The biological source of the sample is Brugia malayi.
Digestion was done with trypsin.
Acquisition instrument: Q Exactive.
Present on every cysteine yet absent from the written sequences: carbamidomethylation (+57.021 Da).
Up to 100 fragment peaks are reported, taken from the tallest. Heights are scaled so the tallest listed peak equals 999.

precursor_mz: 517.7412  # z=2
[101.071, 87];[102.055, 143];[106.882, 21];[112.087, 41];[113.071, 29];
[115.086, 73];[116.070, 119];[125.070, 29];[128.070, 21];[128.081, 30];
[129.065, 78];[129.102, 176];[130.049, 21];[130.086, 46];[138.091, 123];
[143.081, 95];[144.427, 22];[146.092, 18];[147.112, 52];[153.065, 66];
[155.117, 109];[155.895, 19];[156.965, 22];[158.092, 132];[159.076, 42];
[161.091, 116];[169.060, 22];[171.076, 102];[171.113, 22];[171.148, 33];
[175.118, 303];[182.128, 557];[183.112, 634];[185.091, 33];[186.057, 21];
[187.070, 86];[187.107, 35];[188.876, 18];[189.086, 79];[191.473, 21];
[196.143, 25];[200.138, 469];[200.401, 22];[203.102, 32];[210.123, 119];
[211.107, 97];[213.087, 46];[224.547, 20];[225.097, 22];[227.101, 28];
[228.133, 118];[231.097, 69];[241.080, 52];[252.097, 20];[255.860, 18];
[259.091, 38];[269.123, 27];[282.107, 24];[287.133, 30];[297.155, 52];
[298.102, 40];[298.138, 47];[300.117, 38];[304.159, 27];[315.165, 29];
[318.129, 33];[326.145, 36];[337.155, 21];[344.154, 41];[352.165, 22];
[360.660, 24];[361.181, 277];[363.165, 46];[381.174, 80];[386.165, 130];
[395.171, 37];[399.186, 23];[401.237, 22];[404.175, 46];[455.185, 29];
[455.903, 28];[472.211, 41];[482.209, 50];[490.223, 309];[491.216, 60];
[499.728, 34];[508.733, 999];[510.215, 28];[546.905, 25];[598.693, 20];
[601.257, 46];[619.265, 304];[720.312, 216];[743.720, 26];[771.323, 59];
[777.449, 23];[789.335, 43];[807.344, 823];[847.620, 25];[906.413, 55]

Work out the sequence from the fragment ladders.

From precursor m/z 517.7412 and charge 2+, the neutral mass comes to 1033.468 Da.

y series, reading in from the C-terminus, initial value water plus a proton (19.018):
y1 175.118: +156.100 = R
y2 304.159: +129.041 = E
y3 361.181: +57.022 = G
y4 490.223: +129.042 = E
y5 619.265: +129.042 = E
y6 720.312: +101.047 = T
y7 807.344: +87.032 = S
y8 906.413: +99.069 = V
Final y -> MH+: 128.06 = Q

Reading from the N-terminal end, the b series starts at a proton (1.007):
b2 228.133: +227.126 = possibly A + R, or L/I + N, or Q + V
b3 315.165: +87.032 = S

Record: peptide QVSTEEGER, matched; mass 1033.468 Da, calculated.

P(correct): 0.99
Fragment matches:
101.071: a1
102.055: Imm-E
112.087: Imm-R-NH3
158.092: y1-NH3
159.076: EG-CO internal
161.091: ST-CO internal
169.060: EG-H2O internal
171.076: ST-H2O internal
175.118: y1
187.070: EG internal
187.107: VS internal
189.086: ST internal
200.138: a2
203.102: TE-CO internal
210.123: b2-H2O
211.107: b2-NH3
213.087: TE-H2O internal
228.133: b2
231.097: TE internal
241.080: EE-H2O internal
259.091: EE internal
287.133: y2-NH3
297.155: b3-H2O
298.138: b3-NH3
300.117: STE-H2O internal
304.159: y2
315.165: b3
318.129: STE internal
344.154: y3-NH3
360.660: y6++
361.181: y3
395.171: y7-H2O++
399.186: b4-NH3
404.175: y7++
472.211: y4-H2O
490.223: y4
508.733: precursor-H2O++
601.257: y5-H2O
619.265: y5
720.312: y6
789.335: y7-H2O
807.344: y7
906.413: y8